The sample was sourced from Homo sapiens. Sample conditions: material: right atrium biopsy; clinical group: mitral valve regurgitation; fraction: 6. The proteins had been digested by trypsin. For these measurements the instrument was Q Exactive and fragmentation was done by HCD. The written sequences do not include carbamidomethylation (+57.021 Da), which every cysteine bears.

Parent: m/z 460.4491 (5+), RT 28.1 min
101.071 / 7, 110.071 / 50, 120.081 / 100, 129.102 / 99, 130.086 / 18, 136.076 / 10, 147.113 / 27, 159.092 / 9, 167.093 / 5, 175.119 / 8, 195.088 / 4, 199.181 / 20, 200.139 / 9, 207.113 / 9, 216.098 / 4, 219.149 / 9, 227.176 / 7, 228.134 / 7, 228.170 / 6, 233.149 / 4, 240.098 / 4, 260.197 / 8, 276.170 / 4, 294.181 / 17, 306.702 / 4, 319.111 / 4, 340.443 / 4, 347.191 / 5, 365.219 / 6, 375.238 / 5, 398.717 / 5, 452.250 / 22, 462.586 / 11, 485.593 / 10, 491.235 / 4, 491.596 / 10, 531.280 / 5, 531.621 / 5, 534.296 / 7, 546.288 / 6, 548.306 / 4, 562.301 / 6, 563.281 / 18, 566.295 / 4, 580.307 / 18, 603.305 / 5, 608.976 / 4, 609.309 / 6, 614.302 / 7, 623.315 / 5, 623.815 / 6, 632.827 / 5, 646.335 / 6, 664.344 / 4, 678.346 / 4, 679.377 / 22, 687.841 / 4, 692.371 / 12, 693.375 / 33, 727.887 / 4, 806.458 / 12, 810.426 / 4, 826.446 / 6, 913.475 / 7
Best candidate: VKFVHTSVHGVGHSFVQSAFK (very high, 99%)
Molecular formula: C107H160N30O27
Precursor mass error: +1.0 ppm
Intensity explained: 69%
Cleavages seen: 11 of 20
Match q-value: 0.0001
Source protein: Phosphopentomutase (PGM2, Q96G03)
Residues: 248-268
Organism: Homo sapiens
Peak annotations:
| m/z | ion |
|---|---|
| 101.071 | immonium Q |
| 110.071 | immonium H |
| 120.081 | immonium F |
| 129.102 | y1-H2O |
| 130.086 | y1-NH3 |
| 147.113 | y1 |
| 167.093 | int(HG-CO) |
| 195.088 | int(HG) |
| 200.139 | int(VQ-CO) |
| 216.098 | int(QS) |
| 228.134 | int(VQ) |
| 228.170 | b2 |
| 276.170 | y2-H2O |
| 294.181 | y2 |
| 365.219 | y3 |
| 375.238 | b3 |
| 452.250 | y4 |
| 462.586 | b13^3+ |
| 491.596 | b14^3+ |
| 562.301 | y5-H2O |
| 580.307 | y5 |
| 608.976 | y17^3+ |
| 609.309 | y17^3+ iso1 |
| 623.815 | y12-NH3^2+ |
| 679.377 | y6 |
| 693.375 | b13^2+ |
| 727.887 | b14-H2O^2+ |
| 810.426 | b15^2+ |
| 826.446 | y7 |
| 913.475 | y8 |